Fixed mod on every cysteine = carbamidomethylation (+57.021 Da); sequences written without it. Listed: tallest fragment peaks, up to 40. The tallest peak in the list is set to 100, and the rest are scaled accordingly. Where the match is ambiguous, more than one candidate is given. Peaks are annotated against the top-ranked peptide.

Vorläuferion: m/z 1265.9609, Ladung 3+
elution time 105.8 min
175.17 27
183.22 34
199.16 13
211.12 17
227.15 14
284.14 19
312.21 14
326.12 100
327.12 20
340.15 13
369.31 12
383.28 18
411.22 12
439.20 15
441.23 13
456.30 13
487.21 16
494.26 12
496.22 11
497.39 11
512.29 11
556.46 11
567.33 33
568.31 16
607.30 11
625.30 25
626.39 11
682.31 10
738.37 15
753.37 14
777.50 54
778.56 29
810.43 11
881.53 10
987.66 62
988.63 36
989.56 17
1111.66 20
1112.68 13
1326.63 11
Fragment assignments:
| m/z | ion |
|---|---|
| 175.17 | y1 +R |
| 312.21 | y2 +H |
| 383.28 | y3 +A |
| 496.22 | y4 +L |
| 567.33 | y5 +A |
| 777.50 | y7 +PI |
| 987.66 | y9 +PL |
| 284.14 | b3 +ADP |
| 199.16 | b4(2+) +L |
| 512.29 | b5 +D |
| 625.30 | b6 +L |
| 753.37 | b7 +Q |
| 810.43 | b8 +G |
| 881.53 | b9 +A |
| 441.23 | b9(2+) |
| 1111.66 | b22(2+) |
| 494.26 | b5-18 |
| 607.30 | b6-18 |
| 568.31 | y5 M+1 |
| 626.39 | b6 M+1 |
| 778.56 | y7 M+1 |
| 988.63 | y9 M+1 |
Top candidate: ADPLDLQGAGDQGLM[Oxidation]FGYAIGDTPELM[Oxidation]PLPIALAHR (prob. 90%)
Theoretical neutral mass: 3794.8648 Da | Share of listed intensity explained: 57% | Backbone bonds with an ion: 15 of 35 | Organism: Mycolicibacterium smegmatis

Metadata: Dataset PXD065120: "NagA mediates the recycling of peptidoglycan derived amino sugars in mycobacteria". Species of origin: Mycolicibacterium smegmatis. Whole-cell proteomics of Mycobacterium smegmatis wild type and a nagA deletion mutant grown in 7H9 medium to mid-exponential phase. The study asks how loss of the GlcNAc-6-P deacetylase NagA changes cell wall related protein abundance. Sample details: material: whole cells; medium: Middlebrook 7H9; time: mid-exponential phase (OD600 0.8); genotype: wild type. The protease here was trypsin. Instrument for these spectra: Orbitrap Fusion. Fragment m/z values are accurate only to about 0.5.